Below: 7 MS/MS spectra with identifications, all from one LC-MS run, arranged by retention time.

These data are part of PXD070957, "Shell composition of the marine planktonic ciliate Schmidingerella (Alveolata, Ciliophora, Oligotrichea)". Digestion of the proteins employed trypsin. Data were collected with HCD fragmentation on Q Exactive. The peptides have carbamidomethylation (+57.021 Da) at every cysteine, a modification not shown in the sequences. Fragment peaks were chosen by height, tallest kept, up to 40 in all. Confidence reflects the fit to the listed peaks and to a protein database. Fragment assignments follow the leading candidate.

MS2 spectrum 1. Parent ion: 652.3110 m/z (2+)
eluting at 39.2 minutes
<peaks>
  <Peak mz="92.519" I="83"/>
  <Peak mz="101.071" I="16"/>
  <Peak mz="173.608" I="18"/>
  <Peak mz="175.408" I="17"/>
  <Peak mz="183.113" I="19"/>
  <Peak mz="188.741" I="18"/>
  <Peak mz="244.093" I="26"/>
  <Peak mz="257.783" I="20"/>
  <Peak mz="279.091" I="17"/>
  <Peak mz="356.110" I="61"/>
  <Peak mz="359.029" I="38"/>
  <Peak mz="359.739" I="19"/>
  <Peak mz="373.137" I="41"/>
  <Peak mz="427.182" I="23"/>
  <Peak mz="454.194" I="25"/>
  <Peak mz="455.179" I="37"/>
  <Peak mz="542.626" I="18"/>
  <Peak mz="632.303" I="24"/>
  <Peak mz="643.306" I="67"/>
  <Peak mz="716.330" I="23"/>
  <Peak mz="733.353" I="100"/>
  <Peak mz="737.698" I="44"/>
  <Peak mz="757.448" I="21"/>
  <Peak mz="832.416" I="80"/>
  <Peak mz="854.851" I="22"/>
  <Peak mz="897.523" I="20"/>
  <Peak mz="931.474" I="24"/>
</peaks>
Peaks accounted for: 632.303 [y(6)] | 733.353 [y(7) +T] | 832.416 [y(8) +V] | 931.474 [y(9) +V] | 244.093 [b(2) +QD] | 373.137 [b(3) +E] | 716.330 [y(7)-NH3] | 356.110 [b(3)-NH3] | 454.194 [b(4)-H2O] | 455.179 [b(4)-NH3] | 101.071 [a(1)] | 643.306 [prec-H2O++]
Best match: QDEVVTNNGEAK, probability 90%
Modified residues: none | Matched intensity: 57% | Observed mass: 1302.607 Da

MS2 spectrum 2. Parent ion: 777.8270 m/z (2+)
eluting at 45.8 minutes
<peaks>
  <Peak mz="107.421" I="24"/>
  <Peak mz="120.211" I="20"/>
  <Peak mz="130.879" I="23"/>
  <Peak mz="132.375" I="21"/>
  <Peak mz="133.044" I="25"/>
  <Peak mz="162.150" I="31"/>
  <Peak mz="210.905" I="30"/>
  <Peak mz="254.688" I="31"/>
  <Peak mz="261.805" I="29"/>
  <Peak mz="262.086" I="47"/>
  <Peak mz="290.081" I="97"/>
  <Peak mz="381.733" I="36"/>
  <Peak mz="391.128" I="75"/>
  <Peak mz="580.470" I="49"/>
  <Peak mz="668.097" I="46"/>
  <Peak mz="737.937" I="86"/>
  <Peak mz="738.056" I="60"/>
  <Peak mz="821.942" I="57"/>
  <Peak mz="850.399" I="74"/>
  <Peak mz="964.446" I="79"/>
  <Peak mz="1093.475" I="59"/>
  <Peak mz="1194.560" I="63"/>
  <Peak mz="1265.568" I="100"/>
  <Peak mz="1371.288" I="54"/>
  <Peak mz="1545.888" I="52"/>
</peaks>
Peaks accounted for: 850.399 [y(7)] | 964.446 [y(8) +N] | 1093.475 [y(9) +E] | 1265.568 [y(11) +TA] | 290.081 [b(2) +CE] | 391.128 [b(3) +T] | 133.044 [a(1)] | 262.086 [a(2)]
Best match: CETAENTEECIAK, probability 90%
Modified residues: only the fixed ones | Matched intensity: 44% | Observed mass: 1553.639 Da

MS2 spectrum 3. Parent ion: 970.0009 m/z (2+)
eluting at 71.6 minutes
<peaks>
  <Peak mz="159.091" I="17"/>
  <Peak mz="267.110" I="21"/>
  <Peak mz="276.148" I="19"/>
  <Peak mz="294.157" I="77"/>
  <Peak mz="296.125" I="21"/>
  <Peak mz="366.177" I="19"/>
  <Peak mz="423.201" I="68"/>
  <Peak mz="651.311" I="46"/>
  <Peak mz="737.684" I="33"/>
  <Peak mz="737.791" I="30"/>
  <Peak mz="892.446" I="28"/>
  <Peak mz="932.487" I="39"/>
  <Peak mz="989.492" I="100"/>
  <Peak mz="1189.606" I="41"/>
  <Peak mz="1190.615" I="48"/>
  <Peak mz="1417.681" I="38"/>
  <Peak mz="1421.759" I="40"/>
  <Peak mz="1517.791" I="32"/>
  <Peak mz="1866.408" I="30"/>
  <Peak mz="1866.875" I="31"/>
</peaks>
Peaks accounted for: 892.446 [y(7)] | 989.492 [y(8) +P] | 1189.606 [y(10) +TV] | 294.157 [b(3) +GVH] | 423.201 [b(4) +E] | 651.311 [b(6) +VE] | 276.148 [b(3)-H2O] | 932.487 [b(9)-H2O] | 267.110 [int. HE] | 366.177 [int. VHE] | 159.091 [immonium W] | 1190.615 [y(10) iso1]
Best match: GVHEVEVTVPDTITEWK, probability 90%
Modified residues: none | Matched intensity: 67% | Observed mass: 1937.987 Da

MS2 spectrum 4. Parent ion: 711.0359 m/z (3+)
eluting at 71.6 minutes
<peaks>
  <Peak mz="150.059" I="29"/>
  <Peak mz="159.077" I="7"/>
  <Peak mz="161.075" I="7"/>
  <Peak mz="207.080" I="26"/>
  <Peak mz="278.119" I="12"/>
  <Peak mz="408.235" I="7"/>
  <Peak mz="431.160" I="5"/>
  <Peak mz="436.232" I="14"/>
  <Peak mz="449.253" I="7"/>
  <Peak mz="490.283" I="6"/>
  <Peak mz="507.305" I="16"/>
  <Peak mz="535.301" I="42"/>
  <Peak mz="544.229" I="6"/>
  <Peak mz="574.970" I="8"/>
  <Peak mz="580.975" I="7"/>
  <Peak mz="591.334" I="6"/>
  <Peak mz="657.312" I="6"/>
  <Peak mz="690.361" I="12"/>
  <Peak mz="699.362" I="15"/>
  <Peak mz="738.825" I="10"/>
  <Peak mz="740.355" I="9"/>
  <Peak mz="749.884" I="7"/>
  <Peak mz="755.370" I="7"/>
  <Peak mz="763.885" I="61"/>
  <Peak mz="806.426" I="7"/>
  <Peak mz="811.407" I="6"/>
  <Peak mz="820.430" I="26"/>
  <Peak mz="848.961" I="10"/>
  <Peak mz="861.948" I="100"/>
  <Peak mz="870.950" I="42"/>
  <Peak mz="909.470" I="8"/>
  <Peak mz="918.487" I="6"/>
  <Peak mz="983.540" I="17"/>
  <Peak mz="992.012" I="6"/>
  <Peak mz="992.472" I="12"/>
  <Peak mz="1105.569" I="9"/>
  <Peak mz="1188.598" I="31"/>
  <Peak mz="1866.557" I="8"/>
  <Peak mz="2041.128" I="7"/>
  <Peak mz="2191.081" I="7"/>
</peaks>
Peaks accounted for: 150.059 [y(1) +M] | 207.080 [y(2) +G] | 278.119 [y(3) +A] | 436.232 [b(4)] | 535.301 [b(5) +V] | 983.540 [b(9)] | 591.334 [b(11)++ +PT] | 699.362 [b(13)++ +SE] | 763.885 [b(14)++ +E] | 820.430 [b(15)++ +L] | 870.950 [b(16)++ +T] | 690.361 [b(13)-H2O++] | 755.370 [b(14)-NH3++] | 861.948 [b(16)-H2O++] | 918.487 [b(17)-H2O++] | 408.235 [a(4)] | 507.305 [a(5)] | 449.253 [int. PTLH] | 544.229 [int. PTSEE] | 657.312 [int. PTSEEL]
Best match: LGQHVPTLHPTSEELTIAGM, probability 99%
Modified residues: none | Matched intensity: 72% | Observed mass: 2130.086 Da

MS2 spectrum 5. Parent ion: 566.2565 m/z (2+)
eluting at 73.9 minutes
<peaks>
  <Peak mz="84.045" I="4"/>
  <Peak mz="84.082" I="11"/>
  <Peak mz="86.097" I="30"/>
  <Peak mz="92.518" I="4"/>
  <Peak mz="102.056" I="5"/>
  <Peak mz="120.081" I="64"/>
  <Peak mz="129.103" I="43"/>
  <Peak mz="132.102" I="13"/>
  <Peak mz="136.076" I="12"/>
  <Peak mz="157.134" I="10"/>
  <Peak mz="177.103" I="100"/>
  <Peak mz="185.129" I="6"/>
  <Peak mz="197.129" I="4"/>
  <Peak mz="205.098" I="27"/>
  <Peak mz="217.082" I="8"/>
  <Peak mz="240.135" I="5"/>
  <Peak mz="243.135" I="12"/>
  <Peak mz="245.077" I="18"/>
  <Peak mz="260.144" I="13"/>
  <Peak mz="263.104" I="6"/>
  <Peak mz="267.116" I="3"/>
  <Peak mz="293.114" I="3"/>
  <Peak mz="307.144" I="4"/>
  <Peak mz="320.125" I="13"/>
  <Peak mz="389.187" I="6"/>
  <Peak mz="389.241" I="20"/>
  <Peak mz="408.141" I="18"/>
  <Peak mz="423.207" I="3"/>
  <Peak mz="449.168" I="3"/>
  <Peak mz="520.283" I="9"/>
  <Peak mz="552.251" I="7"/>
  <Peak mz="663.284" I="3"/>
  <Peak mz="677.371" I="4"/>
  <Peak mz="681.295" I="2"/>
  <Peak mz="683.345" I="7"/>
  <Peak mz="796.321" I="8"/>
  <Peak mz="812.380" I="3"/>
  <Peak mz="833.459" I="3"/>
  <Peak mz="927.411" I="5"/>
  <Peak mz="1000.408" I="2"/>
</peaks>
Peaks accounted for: 132.102 [y(1) +L] | 389.241 [y(3) +KE] | 520.283 [y(4) +M] | 683.345 [y(5) +Y] | 812.380 [y(6) +E] | 927.411 [y(7) +D] | 205.098 [b(2) +GF] | 320.125 [b(3) +D] | 449.168 [b(4) +E] | 1000.408 [b(8)] | 243.135 [y(2)-H2O] | 177.103 [a(2)] | 217.082 [int. DE-CO] | 245.077 [int. DE] | 260.144 [int. MK] | 263.104 [int. FD] | 293.114 [int. EY] | 389.187 [int. MKE] | 408.141 [int. DEY] | 423.207 [int. YMK] | 552.251 [int. EYMK] | 84.045 [immonium E-H2O] | 84.082 [immonium K-NH3] | 86.097 [immonium L/I] | 102.056 [immonium E] | 120.081 [immonium F] | 136.076 [immonium Y]
Best match: GFDEYMKEL, probability 99%
Modified residues: none | Matched intensity: 81% | Observed mass: 1130.498 Da

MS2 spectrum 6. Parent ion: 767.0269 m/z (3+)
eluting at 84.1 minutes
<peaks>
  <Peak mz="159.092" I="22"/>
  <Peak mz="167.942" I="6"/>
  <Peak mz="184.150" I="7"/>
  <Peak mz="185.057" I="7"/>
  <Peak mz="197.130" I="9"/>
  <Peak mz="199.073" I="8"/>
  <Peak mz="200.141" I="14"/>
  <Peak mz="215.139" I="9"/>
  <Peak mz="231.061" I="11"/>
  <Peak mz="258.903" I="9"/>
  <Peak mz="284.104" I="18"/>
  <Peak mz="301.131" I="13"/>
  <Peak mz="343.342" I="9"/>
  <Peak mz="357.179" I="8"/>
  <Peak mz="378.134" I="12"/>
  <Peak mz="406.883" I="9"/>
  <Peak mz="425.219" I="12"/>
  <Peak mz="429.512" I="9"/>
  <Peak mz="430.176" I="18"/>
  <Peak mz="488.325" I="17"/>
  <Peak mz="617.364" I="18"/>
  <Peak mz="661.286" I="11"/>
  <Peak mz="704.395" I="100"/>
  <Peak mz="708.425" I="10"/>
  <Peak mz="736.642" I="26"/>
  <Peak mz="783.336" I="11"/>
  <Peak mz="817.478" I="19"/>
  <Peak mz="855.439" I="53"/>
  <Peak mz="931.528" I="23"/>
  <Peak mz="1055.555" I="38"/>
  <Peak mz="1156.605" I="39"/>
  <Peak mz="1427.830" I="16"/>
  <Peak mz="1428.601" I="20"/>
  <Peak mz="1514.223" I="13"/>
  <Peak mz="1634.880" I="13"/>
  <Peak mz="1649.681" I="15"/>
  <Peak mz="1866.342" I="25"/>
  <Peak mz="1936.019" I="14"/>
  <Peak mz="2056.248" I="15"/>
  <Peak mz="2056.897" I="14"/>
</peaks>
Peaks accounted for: 488.325 [y(4)] | 617.364 [y(5) +E] | 704.395 [y(6) +S] | 817.478 [y(7) +L] | 931.528 [y(8) +N] | 301.131 [b(2) +WN] | 430.176 [b(3) +E] | 284.104 [b(2)-NH3] | 357.179 [int. NEI] | 378.134 [int. FDD] | 159.092 [immonium W]
Best match: WNEIVDSFDDM[Oxidation]NLSESLLR, probability 90%
Modified residues: oxidation on M11 | Matched intensity: 37% | Observed mass: 2298.059 Da

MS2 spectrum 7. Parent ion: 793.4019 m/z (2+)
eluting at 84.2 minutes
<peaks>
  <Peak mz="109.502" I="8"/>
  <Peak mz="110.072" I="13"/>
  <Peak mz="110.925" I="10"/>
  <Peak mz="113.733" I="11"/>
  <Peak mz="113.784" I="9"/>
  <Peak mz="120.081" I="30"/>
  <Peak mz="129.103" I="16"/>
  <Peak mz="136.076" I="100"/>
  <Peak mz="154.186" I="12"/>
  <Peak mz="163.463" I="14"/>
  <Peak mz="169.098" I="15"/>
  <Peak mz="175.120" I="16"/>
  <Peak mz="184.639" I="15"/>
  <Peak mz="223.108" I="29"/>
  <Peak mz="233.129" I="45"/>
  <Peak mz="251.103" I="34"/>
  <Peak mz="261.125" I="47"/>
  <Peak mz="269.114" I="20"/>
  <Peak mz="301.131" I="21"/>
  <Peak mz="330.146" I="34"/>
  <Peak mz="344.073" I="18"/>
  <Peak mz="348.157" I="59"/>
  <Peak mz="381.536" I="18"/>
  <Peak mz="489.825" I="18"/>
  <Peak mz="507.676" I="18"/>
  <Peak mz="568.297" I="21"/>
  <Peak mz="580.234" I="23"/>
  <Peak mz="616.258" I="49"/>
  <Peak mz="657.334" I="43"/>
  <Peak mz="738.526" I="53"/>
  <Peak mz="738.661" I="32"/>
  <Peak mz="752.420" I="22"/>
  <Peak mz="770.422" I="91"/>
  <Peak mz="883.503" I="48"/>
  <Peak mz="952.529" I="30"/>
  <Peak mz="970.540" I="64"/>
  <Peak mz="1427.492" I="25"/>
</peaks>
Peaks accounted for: 269.114 [y(2) +YS] | 616.258 [y(5) +PYS] | 301.131 [b(2) +HY] | 657.334 [b(6)] | 770.422 [b(7) +L] | 883.503 [b(8) +L] | 970.540 [b(9) +S] | 251.103 [y(2)-H2O] | 752.420 [b(7)-H2O] | 952.529 [b(9)-H2O] | 233.129 [int. PY-CO] | 261.125 [int. PY] | 330.146 [int. SPY-H2O] | 348.157 [int. SPY] | 110.072 [immonium H] | 136.076 [immonium Y]
Best match: HYTIAALLSPYSYS, probability 90%
Modified residues: none | Matched intensity: 64% | Observed mass: 1584.789 Da